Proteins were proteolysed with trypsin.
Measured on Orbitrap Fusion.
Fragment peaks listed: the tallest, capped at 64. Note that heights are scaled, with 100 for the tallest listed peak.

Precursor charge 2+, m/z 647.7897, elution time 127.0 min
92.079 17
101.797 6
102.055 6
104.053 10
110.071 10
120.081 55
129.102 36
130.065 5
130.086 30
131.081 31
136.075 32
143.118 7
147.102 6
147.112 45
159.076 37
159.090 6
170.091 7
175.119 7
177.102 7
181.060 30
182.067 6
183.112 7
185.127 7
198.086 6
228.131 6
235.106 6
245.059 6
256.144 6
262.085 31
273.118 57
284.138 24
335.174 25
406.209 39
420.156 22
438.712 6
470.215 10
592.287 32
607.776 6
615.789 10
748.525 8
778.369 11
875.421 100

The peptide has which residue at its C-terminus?
Lysine, K.

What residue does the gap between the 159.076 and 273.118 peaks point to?
Taking the difference yields 114.042, in agreement with asparagine (N), residue mass 114.043.

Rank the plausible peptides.
#1 SANM[Oxidation]PWWAGMK	99%

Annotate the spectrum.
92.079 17 none
101.797 6 none
102.055 6 none
104.053 10 immonium M
110.071 10 none
120.081 55 none
129.102 36 y(1)-H2O
130.065 5 none
130.086 30 y(1)-NH3
131.081 31 a(2)
136.075 32 none
143.118 7 none
147.102 6 none
147.112 45 y(1)
159.076 37 b(2)
159.090 6 immonium W
170.091 7 none
175.119 7 none
177.102 7 none
181.060 30 none
182.067 6 none
183.112 7 none
185.127 7 none
198.086 6 none
228.131 6 none
235.106 6 none
245.059 6 none
256.144 6 int(PW-CO)
262.085 31 int(NM[Oxidation])
273.118 57 b(3)
284.138 24 int(PW)
335.174 25 y(3)
406.209 39 y(4)
420.156 22 b(4)
438.712 6 none
470.215 10 int(PWW)
592.287 32 y(5)
607.776 6 none
615.789 10 precursor-CH4SO²⁺
748.525 8 none
778.369 11 y(6)
875.421 100 y(7)

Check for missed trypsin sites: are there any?
It has none.

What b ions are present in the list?
b2, b3 and b4.

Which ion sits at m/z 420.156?
That's b(4) at m/z 420.156, in other words the first 4 residues (SANM), charge 1+.

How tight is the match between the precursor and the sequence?
The calculated value is m/z 647.7890, and the resulting error is +1.1 ppm.